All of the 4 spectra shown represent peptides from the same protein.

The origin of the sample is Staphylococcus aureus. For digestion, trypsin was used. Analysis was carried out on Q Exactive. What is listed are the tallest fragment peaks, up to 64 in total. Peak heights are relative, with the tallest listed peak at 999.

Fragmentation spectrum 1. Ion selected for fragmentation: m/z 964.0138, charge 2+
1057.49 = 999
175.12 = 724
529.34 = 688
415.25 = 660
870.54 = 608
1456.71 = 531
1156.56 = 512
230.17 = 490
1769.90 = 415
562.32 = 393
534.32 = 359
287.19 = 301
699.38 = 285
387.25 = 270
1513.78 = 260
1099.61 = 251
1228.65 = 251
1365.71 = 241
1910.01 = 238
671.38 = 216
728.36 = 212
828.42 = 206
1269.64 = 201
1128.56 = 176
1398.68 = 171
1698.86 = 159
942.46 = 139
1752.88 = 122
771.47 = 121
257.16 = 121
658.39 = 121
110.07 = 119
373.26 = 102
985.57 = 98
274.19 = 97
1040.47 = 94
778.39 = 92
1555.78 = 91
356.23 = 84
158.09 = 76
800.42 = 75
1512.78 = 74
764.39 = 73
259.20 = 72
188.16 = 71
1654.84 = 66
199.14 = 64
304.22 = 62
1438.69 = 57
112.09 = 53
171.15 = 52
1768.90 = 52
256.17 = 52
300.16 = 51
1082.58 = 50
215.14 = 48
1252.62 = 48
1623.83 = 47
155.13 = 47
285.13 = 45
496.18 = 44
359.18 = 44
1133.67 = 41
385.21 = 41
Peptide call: [TMT6plex]-GQFHENDVIEGVVVR (confidence 99%)
Peak identities:
1057.49 = 999 b7
175.12 = 724 y1
529.34 = 688 y5
415.25 = 660 b2
870.54 = 608 y8
1456.71 = 531 unassigned
1156.56 = 512 b8
230.17 = 490 intact tag
1769.90 = 415 unassigned
562.32 = 393 b3
534.32 = 359 a3
287.19 = 301 b1
699.38 = 285 b4
387.25 = 270 a2
1513.78 = 260 unassigned
1099.61 = 251 y10
1228.65 = 251 y11
1365.71 = 241 y12
1910.01 = 238 unassigned
671.38 = 216 a4
728.36 = 212 b11++
828.42 = 206 b5
1269.64 = 201 b9
1128.56 = 176 a8
1398.68 = 171 b10
1698.86 = 159 unassigned
942.46 = 139 b6
1752.88 = 122 unassigned
771.47 = 121 y7
257.16 = 121 y2-NH3
658.39 = 121 y6
110.07 = 119 immonium H
373.26 = 102 y3
985.57 = 98 y9
274.19 = 97 y2
1040.47 = 94 b7-NH3
778.39 = 92 unassigned
1555.78 = 91 unassigned
356.23 = 84 y3-NH3
158.09 = 76 y1-NH3
800.42 = 75 a5
1512.78 = 74 y13
764.39 = 73 unassigned
259.20 = 72 a1
188.16 = 71 unassigned
1654.84 = 66 unassigned
199.14 = 64 internal-VV
304.22 = 62 unassigned
1438.69 = 57 b11-NH3
112.09 = 53 immonium R-NH3
171.15 = 52 internal-VV-CO
1768.90 = 52 unassigned
256.17 = 52 internal-GVV
300.16 = 51 internal-IEG
1082.58 = 50 y10-NH3
215.14 = 48 unassigned
1252.62 = 48 b9-NH3
1623.83 = 47 unassigned
155.13 = 47 unassigned
285.13 = 45 internal-FH
496.18 = 44 internal-HEND
359.18 = 44 unassigned
1133.67 = 41 unassigned
385.21 = 41 internal-EGVV

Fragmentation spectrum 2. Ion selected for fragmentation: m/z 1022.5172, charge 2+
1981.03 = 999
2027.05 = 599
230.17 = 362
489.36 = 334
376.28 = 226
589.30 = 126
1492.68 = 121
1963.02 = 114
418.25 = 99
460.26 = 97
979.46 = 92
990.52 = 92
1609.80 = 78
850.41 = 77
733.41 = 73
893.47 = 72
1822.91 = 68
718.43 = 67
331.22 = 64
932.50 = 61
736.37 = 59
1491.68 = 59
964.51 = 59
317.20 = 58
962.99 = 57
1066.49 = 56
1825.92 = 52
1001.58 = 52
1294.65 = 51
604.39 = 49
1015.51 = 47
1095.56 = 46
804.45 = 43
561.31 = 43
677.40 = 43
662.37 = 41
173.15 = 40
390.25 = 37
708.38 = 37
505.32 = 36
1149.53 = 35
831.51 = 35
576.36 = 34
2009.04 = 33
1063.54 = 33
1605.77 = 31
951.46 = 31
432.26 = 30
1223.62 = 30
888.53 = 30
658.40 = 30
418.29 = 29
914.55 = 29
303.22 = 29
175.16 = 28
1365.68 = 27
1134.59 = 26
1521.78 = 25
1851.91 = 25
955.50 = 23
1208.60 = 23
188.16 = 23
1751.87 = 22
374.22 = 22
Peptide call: [TMT6plex]-TEEFNESM[Oxidation]INDIK[TMT6plex] (confidence 99%)
Peak identities:
1981.03 = 999 unassigned
2027.05 = 599 unassigned
230.17 = 362 intact tag
489.36 = 334 y2
376.28 = 226 y1
589.30 = 126 b3
1492.68 = 121 unassigned
1963.02 = 114 unassigned
418.25 = 99 unassigned
460.26 = 97 b2
979.46 = 92 b6
990.52 = 92 prec-CH4SO++
1609.80 = 78 unassigned
850.41 = 77 b5
733.41 = 73 unassigned
893.47 = 72 unassigned
1822.91 = 68 unassigned
718.43 = 67 y4
331.22 = 64 b1
932.50 = 61 unassigned
736.37 = 59 b4
1491.68 = 59 b11-CH4SO
964.51 = 59 unassigned
317.20 = 58 unassigned
962.99 = 57 unassigned
1066.49 = 56 b7
1825.92 = 52 unassigned
1001.58 = 52 y7-CH4SO
1294.65 = 51 unassigned
604.39 = 49 y3
1015.51 = 47 unassigned
1095.56 = 46 unassigned
804.45 = 43 unassigned
561.31 = 43 a3
677.40 = 43 unassigned
662.37 = 41 unassigned
173.15 = 40 unassigned
390.25 = 37 unassigned
708.38 = 37 a4
505.32 = 36 unassigned
1149.53 = 35 b8-CH4SO
831.51 = 35 y5
576.36 = 34 unassigned
2009.04 = 33 unassigned
1063.54 = 33 unassigned
1605.77 = 31 unassigned
951.46 = 31 a6
432.26 = 30 a2
1223.62 = 30 unassigned
888.53 = 30 unassigned
658.40 = 30 unassigned
418.29 = 29 unassigned
914.55 = 29 y6-CH4SO
303.22 = 29 a1
175.16 = 28 unassigned
1365.68 = 27 unassigned
1134.59 = 26 unassigned
1521.78 = 25 unassigned
1851.91 = 25 unassigned
955.50 = 23 unassigned
1208.60 = 23 unassigned
188.16 = 23 unassigned
1751.87 = 22 unassigned
374.22 = 22 unassigned

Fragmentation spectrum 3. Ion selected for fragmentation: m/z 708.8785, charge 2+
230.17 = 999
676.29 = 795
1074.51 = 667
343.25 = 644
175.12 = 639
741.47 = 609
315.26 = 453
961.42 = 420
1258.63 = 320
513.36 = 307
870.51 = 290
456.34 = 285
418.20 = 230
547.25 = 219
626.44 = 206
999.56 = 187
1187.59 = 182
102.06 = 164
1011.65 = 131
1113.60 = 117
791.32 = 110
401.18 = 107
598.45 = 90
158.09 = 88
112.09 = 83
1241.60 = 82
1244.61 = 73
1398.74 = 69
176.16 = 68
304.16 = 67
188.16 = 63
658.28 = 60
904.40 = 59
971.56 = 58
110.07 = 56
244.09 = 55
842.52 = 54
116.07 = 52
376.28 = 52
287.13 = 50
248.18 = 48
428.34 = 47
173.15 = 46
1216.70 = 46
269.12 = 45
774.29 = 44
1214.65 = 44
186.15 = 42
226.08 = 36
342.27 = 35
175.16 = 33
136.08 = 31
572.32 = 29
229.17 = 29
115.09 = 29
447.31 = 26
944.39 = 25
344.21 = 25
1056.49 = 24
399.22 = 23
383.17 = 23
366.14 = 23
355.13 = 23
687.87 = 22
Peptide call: [TMT6plex]-ILGIDEENER (confidence 99%)
Peak identities:
230.17 = 999 intact tag
676.29 = 795 y5
1074.51 = 667 y9
343.25 = 644 b1
175.12 = 639 y1
741.47 = 609 b5
315.26 = 453 a1
961.42 = 420 y8
1258.63 = 320 unassigned
513.36 = 307 b3
870.51 = 290 b6
456.34 = 285 b2
418.20 = 230 y3
547.25 = 219 y4
626.44 = 206 b4
999.56 = 187 b7
1187.59 = 182 unassigned
102.06 = 164 immonium E
1011.65 = 131 unassigned
1113.60 = 117 b8
791.32 = 110 y6
401.18 = 107 y3-NH3
598.45 = 90 a4
158.09 = 88 y1-NH3
112.09 = 83 immonium R-NH3
1241.60 = 82 unassigned
1244.61 = 73 unassigned
1398.74 = 69 unassigned
176.16 = 68 unassigned
304.16 = 67 y2
188.16 = 63 unassigned
658.28 = 60 y5-H2O
904.40 = 59 y7
971.56 = 58 a7
110.07 = 56 unassigned
244.09 = 55 internal-EN
842.52 = 54 a6
116.07 = 52 unassigned
376.28 = 52 unassigned
287.13 = 50 y2-NH3
248.18 = 48 unassigned
428.34 = 47 a2
173.15 = 46 unassigned
1216.70 = 46 unassigned
269.12 = 45 unassigned
774.29 = 44 y6-NH3
1214.65 = 44 unassigned
186.15 = 42 unassigned
226.08 = 36 internal-EN-H2O
342.27 = 35 unassigned
175.16 = 33 unassigned
136.08 = 31 unassigned
572.32 = 29 unassigned
229.17 = 29 unassigned
115.09 = 29 unassigned
447.31 = 26 unassigned
944.39 = 25 y8-NH3
344.21 = 25 unassigned
1056.49 = 24 y9-H2O
399.22 = 23 internal-LGID
383.17 = 23 unassigned
366.14 = 23 unassigned
355.13 = 23 unassigned
687.87 = 22 unassigned

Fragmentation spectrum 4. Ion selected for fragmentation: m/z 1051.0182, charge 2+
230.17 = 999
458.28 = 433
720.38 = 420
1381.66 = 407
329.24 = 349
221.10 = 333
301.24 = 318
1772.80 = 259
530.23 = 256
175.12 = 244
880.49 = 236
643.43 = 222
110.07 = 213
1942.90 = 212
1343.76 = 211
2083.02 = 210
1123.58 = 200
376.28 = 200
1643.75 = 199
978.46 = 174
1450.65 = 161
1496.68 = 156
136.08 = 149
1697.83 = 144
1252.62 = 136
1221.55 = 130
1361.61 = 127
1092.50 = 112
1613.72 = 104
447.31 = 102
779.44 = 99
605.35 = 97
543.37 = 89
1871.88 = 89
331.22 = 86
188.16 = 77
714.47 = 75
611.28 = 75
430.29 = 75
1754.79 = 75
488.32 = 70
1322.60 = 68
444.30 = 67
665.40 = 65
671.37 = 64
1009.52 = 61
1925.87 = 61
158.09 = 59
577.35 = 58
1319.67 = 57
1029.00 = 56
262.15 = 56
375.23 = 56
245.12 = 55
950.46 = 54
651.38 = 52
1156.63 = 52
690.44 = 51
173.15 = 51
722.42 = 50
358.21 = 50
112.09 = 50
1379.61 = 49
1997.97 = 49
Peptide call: [TMT6plex]-VEFDEENETGAYILSR (confidence 99%)
Peak identities:
230.17 = 999 intact tag
458.28 = 433 b2
720.38 = 420 b4
1381.66 = 407 y12
329.24 = 349 b1
221.10 = 333 unassigned
301.24 = 318 a1
1772.80 = 259 y15
530.23 = 256 unassigned
175.12 = 244 y1
880.49 = 236 y8
643.43 = 222 unassigned
110.07 = 213 unassigned
1942.90 = 212 unassigned
1343.76 = 211 unassigned
2083.02 = 210 unassigned
1123.58 = 200 y10
376.28 = 200 unassigned
1643.75 = 199 y14
978.46 = 174 b6
1450.65 = 161 b11
1496.68 = 156 y13
136.08 = 149 immonium Y
1697.83 = 144 unassigned
1252.62 = 136 y11
1221.55 = 130 b8
1361.61 = 127 b10-H2O
1092.50 = 112 b7
1613.72 = 104 b12
447.31 = 102 unassigned
779.44 = 99 y7
605.35 = 97 b3
543.37 = 89 unassigned
1871.88 = 89 unassigned
331.22 = 86 unassigned
188.16 = 77 unassigned
714.47 = 75 unassigned
611.28 = 75 unassigned
430.29 = 75 a2
1754.79 = 75 y15-H2O
488.32 = 70 y4
1322.60 = 68 b9
444.30 = 67 unassigned
665.40 = 65 unassigned
671.37 = 64 unassigned
1009.52 = 61 y9
1925.87 = 61 unassigned
158.09 = 59 y1-NH3
577.35 = 58 a3
1319.67 = 57 unassigned
1029.00 = 56 unassigned
262.15 = 56 y2
375.23 = 56 y3
245.12 = 55 y2-NH3
950.46 = 54 a6
651.38 = 52 y5
1156.63 = 52 unassigned
690.44 = 51 unassigned
173.15 = 51 unassigned
722.42 = 50 y6
358.21 = 50 y3-NH3
112.09 = 50 immonium R-NH3
1379.61 = 49 b10
1997.97 = 49 unassigned

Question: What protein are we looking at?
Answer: Small ribosomal subunit protein bS1 (rpsA, Q99U14).

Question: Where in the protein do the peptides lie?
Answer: TEEFNESMINDIK (2-14), VEFDEENETGAYILSR (74-89), GQFHENDVIEGVVVR (274-288), ILGIDEENER (333-342).

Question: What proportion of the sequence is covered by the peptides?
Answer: A total of 54 of 391 residues (14%).